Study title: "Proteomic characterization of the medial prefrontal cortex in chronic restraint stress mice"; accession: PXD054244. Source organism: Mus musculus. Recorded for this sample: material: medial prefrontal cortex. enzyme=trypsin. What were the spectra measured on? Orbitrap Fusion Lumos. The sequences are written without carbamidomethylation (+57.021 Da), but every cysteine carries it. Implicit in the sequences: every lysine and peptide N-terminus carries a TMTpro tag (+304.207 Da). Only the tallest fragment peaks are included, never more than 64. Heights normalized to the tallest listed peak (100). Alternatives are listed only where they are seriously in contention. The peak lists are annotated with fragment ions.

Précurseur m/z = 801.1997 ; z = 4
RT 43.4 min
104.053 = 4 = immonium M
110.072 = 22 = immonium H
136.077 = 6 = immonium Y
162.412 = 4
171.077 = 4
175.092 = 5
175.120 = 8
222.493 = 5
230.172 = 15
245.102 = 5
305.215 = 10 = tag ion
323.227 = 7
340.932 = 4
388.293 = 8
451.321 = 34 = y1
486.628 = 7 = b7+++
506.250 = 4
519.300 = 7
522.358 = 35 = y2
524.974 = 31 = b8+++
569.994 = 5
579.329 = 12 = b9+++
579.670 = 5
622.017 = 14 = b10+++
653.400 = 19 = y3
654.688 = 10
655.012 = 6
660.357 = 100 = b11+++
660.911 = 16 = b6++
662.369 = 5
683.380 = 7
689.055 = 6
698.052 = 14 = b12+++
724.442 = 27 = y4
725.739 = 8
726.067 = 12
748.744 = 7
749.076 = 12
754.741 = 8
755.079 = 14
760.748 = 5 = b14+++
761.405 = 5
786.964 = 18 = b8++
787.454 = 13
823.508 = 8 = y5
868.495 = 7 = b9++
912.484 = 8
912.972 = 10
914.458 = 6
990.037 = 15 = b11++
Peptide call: IKVENQHDYQDITSVVAMAK
How sure: 99%
PTMs: only the fixed ones
Error: +0.4 ppm
Explained intensity: 64%
Backbone bonds with an ion: 13 of 19
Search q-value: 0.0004
Protein: Synapsin-3 (Syn3, Q8JZP2)